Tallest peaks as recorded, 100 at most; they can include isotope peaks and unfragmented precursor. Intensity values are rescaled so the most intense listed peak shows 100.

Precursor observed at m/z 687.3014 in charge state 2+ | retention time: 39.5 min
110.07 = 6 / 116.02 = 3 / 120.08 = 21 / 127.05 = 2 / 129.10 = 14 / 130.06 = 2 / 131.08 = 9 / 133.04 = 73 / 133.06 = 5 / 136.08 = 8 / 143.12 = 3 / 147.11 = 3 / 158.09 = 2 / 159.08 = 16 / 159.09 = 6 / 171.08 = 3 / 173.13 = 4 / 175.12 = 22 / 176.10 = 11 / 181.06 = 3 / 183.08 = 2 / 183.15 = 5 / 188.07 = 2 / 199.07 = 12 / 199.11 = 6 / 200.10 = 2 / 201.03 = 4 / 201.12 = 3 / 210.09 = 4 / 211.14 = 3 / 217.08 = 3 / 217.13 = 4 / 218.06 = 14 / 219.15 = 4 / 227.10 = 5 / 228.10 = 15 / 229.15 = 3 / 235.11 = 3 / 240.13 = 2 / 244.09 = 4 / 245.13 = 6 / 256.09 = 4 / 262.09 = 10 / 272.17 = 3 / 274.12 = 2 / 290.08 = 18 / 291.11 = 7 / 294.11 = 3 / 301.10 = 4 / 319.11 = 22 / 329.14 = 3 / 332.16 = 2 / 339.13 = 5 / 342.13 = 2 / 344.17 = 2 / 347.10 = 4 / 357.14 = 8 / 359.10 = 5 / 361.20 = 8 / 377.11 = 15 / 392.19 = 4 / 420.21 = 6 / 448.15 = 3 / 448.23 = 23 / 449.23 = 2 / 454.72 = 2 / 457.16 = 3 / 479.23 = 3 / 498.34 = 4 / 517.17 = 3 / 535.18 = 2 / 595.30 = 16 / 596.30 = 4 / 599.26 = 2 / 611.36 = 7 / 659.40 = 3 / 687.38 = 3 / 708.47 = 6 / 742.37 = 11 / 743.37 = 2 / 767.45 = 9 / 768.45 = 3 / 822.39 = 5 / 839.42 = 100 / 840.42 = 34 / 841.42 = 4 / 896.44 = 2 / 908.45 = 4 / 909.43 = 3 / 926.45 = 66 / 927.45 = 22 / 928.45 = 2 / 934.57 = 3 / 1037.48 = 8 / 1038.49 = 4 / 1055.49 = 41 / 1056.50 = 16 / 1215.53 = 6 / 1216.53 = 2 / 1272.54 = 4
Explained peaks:
839.42 → y6
133.04 → imm(C(cam))
926.45 → y7
1055.49 → y8
840.42 → y6 isotope
448.23 → y3
927.45 → y7 isotope
175.12 → y1
319.11 → b3
120.08 → imm(F)
290.08 → int(C(+57.02)E)
159.08 → b2
1056.50 → y8 isotope
595.30 → y4
377.11 → int(C(+57.02)ES)
218.06 → int(GC(+57.02))
199.07 → int(ES-H2O)
742.37 → y5
262.09 → int(C(+57.02)E-CO)
131.08 → a2
361.20 → y2
1037.48 → y8-H2O
291.11 → a3
159.09 → imm(W)
245.13 → int(PF)
1215.53 → y9
420.21 → y6^2
359.10 → int(C(+57.02)ES-H2O)
822.39 → y6-NH3
841.42 → y6 2nd isotope
217.13 → int(PF-CO)
1038.49 → y8-H2O isotope
1272.54 → y10
347.10 → int(GC(+57.02)E)
301.10 → b3-H2O
596.30 → y4 isotope
392.19 → int(PFF)
909.43 → y7-NH3
235.11 → int(FS)
448.15 → b4
217.08 → int(ES)
517.17 → b5-H2O
479.23 → int(SPFF)
449.23 → y3 isotope
1216.53 → y9 isotope
158.09 → y1-NH3
535.18 → b5
332.16 → int(SPF)
274.12 → int(SW)
928.45 → y7 2nd isotope
344.17 → y2-NH3
743.37 → y5 isotope
599.26 → y9-H2O^2
454.72 → y7-H2O^2
Possible sequences:
1) TGC(+57.02)ESPFFSWR 99%
Modified residues: carbamidomethylation on C3; Molecular formula: C62H84N16O18S; Mass error: +0.9 ppm; Backbone bonds with an ion: 10 of 10; Organism: Homo sapiens; Stretches of unproven order: none

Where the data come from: Sample source (organism): Homo sapiens. Sample details: material: urine; clinical group: healthy; extract: protein fraction (ultrafiltration retentate, digested); fraction: fraction 6; method: LC-MS/MS, Q Exactive. Fragmentation used: HCD.